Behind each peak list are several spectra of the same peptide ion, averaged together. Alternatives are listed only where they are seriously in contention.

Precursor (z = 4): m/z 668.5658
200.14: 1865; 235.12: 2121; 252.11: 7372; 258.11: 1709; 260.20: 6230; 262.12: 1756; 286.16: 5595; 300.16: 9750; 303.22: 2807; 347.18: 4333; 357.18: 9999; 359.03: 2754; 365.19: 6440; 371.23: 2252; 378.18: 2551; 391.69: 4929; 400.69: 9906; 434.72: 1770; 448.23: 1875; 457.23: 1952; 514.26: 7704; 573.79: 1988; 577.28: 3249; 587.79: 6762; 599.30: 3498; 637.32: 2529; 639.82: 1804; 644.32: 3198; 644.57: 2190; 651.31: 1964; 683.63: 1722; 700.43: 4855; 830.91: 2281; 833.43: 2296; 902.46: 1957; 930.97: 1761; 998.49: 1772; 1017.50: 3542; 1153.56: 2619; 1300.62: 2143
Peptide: HNLPHNSLNFVFHGGS[Phospho]GSTAQEIK
Confidence: likely
Other candidates: HNLPHNSLNFVFHGGSGS[Phospho]TAQEIK, long shot; HNLPHNSLNFVFHGGSGST[Phospho]AQEIK, long shot
The site of the modification is ambiguous.
Source protein: Fructose-bisphosphate aldolase class 2 (fbaA, P0AB71) | Location: 253-276
Marked peaks for the leading candidate: 357.18 = b6++ | 400.69 = b7++ | 300.16 = b5++ | 514.26 = b9++ | 252.11 = b2 | 587.79 = b10++ | 365.19 = b3 | 260.20 = y2 | 286.16 = y5-NH3++ | 391.69 = b7-H2O++ | 347.18 = b3-H2O | 599.30 = b5 | 577.28 = y12-H3PO4++ | 1153.56 = y12-H3PO4 | 637.32 = b11++ | 833.43 = y8 | 830.91 = y16-H3PO4++ | 371.23 = y3-H2O | 1300.62 = y13-H3PO4 | 235.12 = int. PH | 902.46 = y9-H3PO4 | 457.23 = b8++ | 448.23 = b8-H2O++ | 930.97 = y18-H3PO4++ | 262.12 = int. NF | 258.11 = int. QE

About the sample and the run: Source species: Escherichia coli. Fragmentation type: HCD.